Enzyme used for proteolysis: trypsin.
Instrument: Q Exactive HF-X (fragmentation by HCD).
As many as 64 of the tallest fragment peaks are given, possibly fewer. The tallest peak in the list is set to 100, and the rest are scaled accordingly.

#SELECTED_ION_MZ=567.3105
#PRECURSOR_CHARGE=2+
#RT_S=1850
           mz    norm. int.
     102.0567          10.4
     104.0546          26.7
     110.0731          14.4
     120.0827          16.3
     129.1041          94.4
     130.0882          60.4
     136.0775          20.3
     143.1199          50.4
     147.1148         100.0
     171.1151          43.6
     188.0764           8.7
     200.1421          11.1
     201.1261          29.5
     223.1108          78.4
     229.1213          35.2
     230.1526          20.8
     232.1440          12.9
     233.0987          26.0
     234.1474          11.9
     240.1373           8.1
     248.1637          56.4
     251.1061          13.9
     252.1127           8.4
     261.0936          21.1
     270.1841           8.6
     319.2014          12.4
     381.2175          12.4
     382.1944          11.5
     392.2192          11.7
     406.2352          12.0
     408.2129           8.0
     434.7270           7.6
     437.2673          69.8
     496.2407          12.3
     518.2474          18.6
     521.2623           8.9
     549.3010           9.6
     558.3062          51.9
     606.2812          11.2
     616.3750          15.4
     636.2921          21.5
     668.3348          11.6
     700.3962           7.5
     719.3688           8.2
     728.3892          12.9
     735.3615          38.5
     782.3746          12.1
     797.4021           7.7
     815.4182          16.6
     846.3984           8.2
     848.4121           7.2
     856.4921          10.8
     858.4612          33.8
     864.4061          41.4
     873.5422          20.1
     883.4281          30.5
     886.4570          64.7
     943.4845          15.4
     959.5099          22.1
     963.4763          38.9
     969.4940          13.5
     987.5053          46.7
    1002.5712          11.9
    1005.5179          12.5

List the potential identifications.
1. METRPLSATK (0.99)

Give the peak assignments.
102.0567 → imm(E)
104.0546 → imm(M)
129.1041 → y1-H2O+
130.0882 → y1-NH3+
147.1148 → y1+
201.1261 → int(LS)
230.1526 → y2-H2O+
233.0987 → a2+
248.1637 → y2+
261.0936 → b2+
319.2014 → y3+
406.2352 → y4+
408.2129 → b7++
434.7270 → b8-H2O++
437.2673 → y8++
518.2474 → b4+
558.3062 → precursor-H2O++
616.3750 → y6+
728.3892 → b6+
797.4021 → b7-H2O+
815.4182 → b7+
856.4921 → y8-NH3+
858.4612 → a8+
886.4570 → b8+
959.5099 → a9+
969.4940 → b9-H2O+
987.5053 → b9+
1002.5712 → y9+

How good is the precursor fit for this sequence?
That is an error of +13.6 ppm, since the calculated m/z is 567.3028.

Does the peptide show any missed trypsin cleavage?
It has none.

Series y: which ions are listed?
y1, y2, y3, y4, y6, y8 and y9.